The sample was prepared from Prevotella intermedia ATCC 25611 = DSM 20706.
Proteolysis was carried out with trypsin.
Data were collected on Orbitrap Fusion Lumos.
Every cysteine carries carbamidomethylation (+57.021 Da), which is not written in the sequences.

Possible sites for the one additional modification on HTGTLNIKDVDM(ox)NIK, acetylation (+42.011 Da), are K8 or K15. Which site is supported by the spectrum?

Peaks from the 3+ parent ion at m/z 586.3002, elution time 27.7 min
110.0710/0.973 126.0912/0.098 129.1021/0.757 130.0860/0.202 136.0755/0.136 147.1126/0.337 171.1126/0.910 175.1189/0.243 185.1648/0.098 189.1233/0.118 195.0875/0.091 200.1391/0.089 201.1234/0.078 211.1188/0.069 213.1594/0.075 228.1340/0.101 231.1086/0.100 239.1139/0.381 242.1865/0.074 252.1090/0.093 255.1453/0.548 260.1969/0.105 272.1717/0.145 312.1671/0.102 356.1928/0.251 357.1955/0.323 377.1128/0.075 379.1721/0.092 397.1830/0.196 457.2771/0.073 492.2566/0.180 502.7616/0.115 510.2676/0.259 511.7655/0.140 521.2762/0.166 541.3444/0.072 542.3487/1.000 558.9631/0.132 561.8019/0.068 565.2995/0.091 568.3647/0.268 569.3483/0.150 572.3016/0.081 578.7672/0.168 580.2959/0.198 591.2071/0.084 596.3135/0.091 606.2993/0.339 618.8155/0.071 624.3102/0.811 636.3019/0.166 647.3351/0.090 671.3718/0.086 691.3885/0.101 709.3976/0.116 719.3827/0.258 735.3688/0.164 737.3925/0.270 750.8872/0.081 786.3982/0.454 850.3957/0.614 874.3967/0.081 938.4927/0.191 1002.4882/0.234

The signal assigned to y1 at 147.1126, y5 at 636.3019 and y7 at 850.3957 is compatible with K8 and not with K15. Result: site K8, HTGTLNIK(ac)DVDM(ox)NIK.

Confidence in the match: strong
Labelled peaks: [(110.0710, "imm(H)"), (624.3102, "b6"), (129.1021, "y1-H2O"), (850.3957, "y7"), (786.3982, "y7-CH4SO"), (239.1139, "b2"), (606.2993, "b6-H2O"), (147.1126, "y1"), (737.3925, "b7"), (510.2676, "b5"), (719.3827, "b7-H2O"), (1002.4882, "y8-H2O"), (130.0860, "y1-NH3"), (580.2959, "precursor-H2O 3+"), (397.1830, "b4"), (492.2566, "b5-H2O"), (636.3019, "y5"), (521.2762, "y4"), (735.3688, "y6"), (511.7655, "b9 2+"), (709.3976, "a7"), (502.7616, "b9-H2O 2+"), (260.1969, "y2"), (228.1340, "internal-LN"), (126.0912, "imm(K(ac)-NH3)"), (379.1721, "b4-H2O"), (596.3135, "a6"), (200.1391, "internal-LN-CO"), (671.3718, "y6-CH4SO"), (572.3016, "y5-CH4SO"), (750.8872, "y13-H2O 2+"), (377.1128, "internal-DM(ox)N"), (242.1865, "y2-H2O"), (457.2771, "y4-CH4SO"), (618.8155, "b11 2+"), (211.1188, "a2")]